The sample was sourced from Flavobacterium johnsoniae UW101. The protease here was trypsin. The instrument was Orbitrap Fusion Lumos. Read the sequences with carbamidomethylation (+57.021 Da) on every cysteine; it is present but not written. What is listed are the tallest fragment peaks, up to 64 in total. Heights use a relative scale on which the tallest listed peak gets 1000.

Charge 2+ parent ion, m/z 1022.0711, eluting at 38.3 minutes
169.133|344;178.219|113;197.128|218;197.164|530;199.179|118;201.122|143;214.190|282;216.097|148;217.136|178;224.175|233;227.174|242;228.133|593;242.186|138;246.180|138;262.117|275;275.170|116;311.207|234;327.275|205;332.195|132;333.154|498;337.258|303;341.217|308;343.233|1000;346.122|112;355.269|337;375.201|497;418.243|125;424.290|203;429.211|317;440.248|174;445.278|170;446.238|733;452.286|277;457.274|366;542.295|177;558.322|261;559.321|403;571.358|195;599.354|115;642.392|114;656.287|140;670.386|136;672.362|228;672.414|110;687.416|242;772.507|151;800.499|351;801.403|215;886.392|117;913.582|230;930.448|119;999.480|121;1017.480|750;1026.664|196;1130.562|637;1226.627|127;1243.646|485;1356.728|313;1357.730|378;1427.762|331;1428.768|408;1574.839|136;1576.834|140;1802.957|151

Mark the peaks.
343.233,y3
1017.480,y9
446.238,internal LNFA
1130.562,y10
228.133,internal LN
333.154,internal NFA
375.201,internal LNF
1243.646,y11
1428.768,y13 isotope
1357.730,y12 isotope
457.274,y4
800.499,b7
169.133,internal PV-CO
355.269,b3
1427.762,y13
1356.728,y12
341.217,internal ILN
337.258,b3-H2O
214.190,a2
452.286,b4-NH3
262.117,internal NF
558.322,y5
227.174,internal IL
687.416,b6
224.175,b2-H2O
913.582,b8
672.362,y6
197.128,internal PV
801.403,y7
327.275,a3
1026.664,b9
440.248,y4-NH3
445.278,internal FAII
772.507,a7
216.097,internal NT
201.122,internal LS
242.186,b2
246.180,y2
1574.839,y14
670.386,b6-NH3
332.195,internal FAI
1226.627,y11-NH3
930.448,y8
199.179,internal IL-CO
599.354,b5-NH3
346.122,internal SEE

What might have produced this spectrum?
KILNFAIILSEENTNPVK
Match confidence: almost certain, 99%
Next best: none found

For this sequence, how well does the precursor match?
The expected m/z is 1022.0779, making the error -6.6 ppm.

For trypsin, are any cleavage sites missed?
1, located after K1.

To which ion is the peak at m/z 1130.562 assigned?
The ion observed at m/z 1130.562 is y10. It represents the last 10 residues (LSEENTNPVK), charge 1+.

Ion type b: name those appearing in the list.
b2, b3, b6, b7, b8 and b9.